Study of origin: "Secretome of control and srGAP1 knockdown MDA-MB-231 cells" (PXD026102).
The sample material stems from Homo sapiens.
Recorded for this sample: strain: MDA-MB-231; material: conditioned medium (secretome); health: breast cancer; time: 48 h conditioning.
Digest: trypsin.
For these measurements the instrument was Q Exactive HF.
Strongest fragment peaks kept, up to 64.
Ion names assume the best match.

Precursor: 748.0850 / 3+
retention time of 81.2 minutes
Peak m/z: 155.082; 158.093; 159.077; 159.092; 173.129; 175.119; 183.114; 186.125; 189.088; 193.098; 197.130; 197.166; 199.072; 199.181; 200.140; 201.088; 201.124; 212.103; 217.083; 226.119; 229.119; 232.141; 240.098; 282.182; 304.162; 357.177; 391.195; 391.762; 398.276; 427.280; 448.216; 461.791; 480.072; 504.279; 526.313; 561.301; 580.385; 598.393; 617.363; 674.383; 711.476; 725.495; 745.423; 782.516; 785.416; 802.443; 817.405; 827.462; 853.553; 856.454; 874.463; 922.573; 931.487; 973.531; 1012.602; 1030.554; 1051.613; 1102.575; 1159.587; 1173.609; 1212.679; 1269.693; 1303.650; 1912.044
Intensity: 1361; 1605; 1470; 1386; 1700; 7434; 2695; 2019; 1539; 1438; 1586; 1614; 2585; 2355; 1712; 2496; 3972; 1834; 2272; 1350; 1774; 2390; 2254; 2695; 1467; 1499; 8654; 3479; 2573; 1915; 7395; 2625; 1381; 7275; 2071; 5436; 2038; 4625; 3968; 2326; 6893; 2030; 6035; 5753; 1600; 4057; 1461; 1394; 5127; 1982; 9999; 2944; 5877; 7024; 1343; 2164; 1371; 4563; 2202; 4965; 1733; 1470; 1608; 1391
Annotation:
175.119 y1 +R
304.162 y2 +E
391.195 y3 +S
504.279 y4 +L
617.363 y5 +L
745.423 y6 +Q
874.463 y7 +E
973.531 y8 +V
1102.575 y9 +E
1173.609 y10 +A
186.125 b1 +[+57.0215]-K
398.276 b3 +IV
598.393 b5 +SL
711.476 b6 +L
782.516 b7 +A
391.762 b7^2
853.553 b8 +A
427.280 b8^2
158.093 y1-NH3
856.454 y7-H2O
282.182 b2-NH3
580.385 b5-H2O
922.573 b9-H2O
461.791 b9-H2O^2
1051.613 b10-H2O
526.313 b10-H2O^2
159.077 internal AS
173.129 internal SL-CO
183.114 internal SL-H2O
189.088 internal SE-CO
199.072 internal SE-H2O
201.088 internal EA
201.124 internal SL
217.083 internal SE
229.119 internal EV
357.177 internal VEQ
Leading candidate: [+57.0215]-KIVSLLAASEAEVEQLLSER (prob. 80%); K[+57.0215]IVSLLAASEAEVEQLLSER (prob. 10%)
Too few site-determining ions to place the modification firmly.
From protein: Legumain (LGMN, Q99538) | Organism: Homo sapiens | Observed mass: 2241.233 Da